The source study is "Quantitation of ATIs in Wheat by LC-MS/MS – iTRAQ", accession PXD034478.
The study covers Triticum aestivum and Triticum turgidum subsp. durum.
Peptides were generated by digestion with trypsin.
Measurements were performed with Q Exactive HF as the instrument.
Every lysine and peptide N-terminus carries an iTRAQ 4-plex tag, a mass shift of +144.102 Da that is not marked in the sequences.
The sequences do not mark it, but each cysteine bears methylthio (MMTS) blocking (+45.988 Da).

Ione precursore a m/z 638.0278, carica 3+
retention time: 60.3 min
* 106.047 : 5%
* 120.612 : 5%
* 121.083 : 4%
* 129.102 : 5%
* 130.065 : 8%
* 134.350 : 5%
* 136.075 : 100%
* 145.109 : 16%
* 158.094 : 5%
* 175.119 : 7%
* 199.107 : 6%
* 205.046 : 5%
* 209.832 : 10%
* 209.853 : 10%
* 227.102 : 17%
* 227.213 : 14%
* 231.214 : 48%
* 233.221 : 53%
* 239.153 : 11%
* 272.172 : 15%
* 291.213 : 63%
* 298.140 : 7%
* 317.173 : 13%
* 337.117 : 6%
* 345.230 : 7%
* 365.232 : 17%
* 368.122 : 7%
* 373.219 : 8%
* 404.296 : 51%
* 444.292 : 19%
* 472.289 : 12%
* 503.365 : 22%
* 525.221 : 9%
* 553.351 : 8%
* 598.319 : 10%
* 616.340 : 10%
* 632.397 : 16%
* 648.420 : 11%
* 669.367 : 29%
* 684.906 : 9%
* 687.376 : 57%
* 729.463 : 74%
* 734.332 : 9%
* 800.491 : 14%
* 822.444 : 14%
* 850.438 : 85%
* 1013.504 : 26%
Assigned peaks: 291.21 y1, 404.30 y2, 503.37 y3, 729.46 y5, 365.23 y5 2+, 800.49 y6, 373.22 b2, 472.29 b3, 616.34 b5, 687.38 b6, 850.44 b7, 1013.50 b8, 669.37 b6-H2O, 345.23 a2, 444.29 a3, 822.44 a7, 199.11 internal PE-CO, 227.10 internal PE, 298.14 internal APE, 136.08 imm(Y), 145.11 intact tag
Likeliest peptide: DLVGSAYYVAPEVLK
Confidence in the match: good
Modifications: only the fixed ones
Elemental formula: C84[13C]6H142N18[15N]2O25
Monoisotopic mass: 1911.0597 Da
Error: +1.0 ppm
Bonds covered: 11 of 14
Order not fixed by the main ion series: D1-L2, G4-S5, P11-E12